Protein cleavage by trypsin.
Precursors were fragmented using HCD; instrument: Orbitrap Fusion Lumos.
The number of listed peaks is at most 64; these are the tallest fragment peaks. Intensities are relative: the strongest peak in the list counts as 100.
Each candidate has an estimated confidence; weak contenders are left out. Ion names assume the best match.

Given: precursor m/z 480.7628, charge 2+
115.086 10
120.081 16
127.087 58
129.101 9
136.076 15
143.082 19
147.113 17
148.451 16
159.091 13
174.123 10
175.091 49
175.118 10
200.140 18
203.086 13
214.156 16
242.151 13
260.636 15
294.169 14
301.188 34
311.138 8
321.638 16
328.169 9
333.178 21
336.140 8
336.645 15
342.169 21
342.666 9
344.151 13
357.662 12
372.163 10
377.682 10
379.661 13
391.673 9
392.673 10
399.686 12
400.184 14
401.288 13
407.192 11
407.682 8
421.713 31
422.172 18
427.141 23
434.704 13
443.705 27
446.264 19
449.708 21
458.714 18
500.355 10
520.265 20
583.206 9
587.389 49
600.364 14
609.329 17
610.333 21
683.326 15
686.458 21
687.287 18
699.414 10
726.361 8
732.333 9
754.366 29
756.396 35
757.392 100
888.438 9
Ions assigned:
147.113,y1
301.188,y3
600.364,y6
757.392,b7
129.101,y1-H2O
159.091,immonium W
Sequence: SSWSLVPGK
Estimated confidence: 60%
Alternatives: none close
Neutral mass: 959.511 Da
Probable second peptide in the scan: RHPEYAVSVLLR/3 at m/z 480.61, with y1 175.118, b2 294.169, y3 401.288, y4 500.355, b4 520.265, y5 587.389, b5 683.326, y6 686.458, b6 754.366